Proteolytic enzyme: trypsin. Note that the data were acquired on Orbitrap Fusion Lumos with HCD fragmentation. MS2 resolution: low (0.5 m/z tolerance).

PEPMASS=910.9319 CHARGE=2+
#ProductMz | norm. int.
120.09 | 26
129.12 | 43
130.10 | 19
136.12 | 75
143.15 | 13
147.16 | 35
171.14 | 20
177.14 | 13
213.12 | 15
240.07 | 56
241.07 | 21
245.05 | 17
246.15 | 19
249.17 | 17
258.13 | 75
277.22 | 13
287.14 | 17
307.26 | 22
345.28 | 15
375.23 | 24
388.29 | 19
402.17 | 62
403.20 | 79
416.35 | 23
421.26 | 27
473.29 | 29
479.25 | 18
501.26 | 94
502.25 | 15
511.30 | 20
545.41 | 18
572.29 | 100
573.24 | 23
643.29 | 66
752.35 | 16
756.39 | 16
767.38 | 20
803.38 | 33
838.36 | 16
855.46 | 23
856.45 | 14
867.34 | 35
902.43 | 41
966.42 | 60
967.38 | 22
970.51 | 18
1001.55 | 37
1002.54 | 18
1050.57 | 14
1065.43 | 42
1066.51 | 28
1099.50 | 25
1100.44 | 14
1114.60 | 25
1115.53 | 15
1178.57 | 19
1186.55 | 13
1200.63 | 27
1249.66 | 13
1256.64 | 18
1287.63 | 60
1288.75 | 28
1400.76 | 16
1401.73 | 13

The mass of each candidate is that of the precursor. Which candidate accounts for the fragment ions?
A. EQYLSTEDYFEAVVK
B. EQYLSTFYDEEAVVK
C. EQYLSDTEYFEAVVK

The answer is A.

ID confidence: confident, 99%
Annotated peaks:
* 147.16 = y1
* 246.15 = y2
* 345.28 = y3
* 416.35 = y4
* 545.41 = y5
* 855.46 = y7
* 970.51 = y8
* 1099.50 = y9
* 1200.63 = y10
* 1287.63 = y11
* 1400.76 = y12
* 258.13 = b2
* 421.26 = b3
* 966.42 = b8
* 129.12 = y1-H2O
* 240.07 = b2-H2O
* 403.20 = b3-H2O
* 120.09 = imm(F)
* 136.12 = imm(Y)
* 856.45 = y7 isotope
* 967.38 = b8 isotope
* 1100.44 = y9 isotope
* 1288.75 = y11 isotope
* 1401.73 = y12 isotope